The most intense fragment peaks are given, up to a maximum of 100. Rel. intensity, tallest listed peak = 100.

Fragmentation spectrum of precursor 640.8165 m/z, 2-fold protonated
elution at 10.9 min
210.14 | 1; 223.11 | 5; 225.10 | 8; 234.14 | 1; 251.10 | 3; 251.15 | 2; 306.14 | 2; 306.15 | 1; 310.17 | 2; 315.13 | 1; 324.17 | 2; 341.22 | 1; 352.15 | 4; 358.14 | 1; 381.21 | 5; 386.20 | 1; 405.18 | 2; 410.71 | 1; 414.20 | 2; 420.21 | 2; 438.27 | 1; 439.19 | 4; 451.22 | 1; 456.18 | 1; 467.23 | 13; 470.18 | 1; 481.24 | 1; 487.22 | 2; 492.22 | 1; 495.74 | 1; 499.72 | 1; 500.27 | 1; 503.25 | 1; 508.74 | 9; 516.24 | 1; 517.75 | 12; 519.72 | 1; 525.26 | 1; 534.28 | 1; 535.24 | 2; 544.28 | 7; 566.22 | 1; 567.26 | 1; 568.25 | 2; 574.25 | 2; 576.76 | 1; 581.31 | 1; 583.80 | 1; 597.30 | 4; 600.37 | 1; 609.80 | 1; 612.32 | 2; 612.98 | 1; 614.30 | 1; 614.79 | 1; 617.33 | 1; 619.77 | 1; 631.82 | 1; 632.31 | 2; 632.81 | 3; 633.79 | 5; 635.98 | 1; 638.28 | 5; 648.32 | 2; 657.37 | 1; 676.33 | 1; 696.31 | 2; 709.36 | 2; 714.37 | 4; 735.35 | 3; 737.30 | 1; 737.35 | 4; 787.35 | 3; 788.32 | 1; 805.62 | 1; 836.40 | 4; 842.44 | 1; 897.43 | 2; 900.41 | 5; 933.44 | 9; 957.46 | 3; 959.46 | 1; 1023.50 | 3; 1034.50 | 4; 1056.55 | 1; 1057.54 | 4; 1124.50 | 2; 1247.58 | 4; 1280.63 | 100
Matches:
1. SHVDQAVYFSK (confidence 99%)
Elemental formula: C58H85N15O18; Monoisotopic mass: 1279.6197 Da; Error: -1.0 ppm; Explained intensity: 50%; Backbone bonds with an ion: 9 of 10; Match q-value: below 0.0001; Measured neutral mass: 1279.618 Da; Residues the ladder does not order: S10-K11
Peak identities:
ion	m/z
y(2)	234.14
y(3)	381.21
y(4)	544.28
y(6)	714.37
y(7)	842.44
y(8)	957.46
y(9)	1056.55
y(10)++	597.30
b(2)	225.10
b(3)	324.17
b(4)	439.19
b(5)	567.26
b(6)	638.28
b(7)	737.35
b(8)	900.41
a(7)	709.36
p-H2O++	631.82
p-NH3++	632.31
p	1280.63

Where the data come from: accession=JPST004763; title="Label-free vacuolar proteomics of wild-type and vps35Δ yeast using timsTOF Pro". The material is from Saccharomyces cerevisiae. The sample: strain: BY4741; material: isolated vacuoles; genotype: vps35 deletion; time: stationary phase. The protease used was trypsin. Data were collected on timsTOF Pro.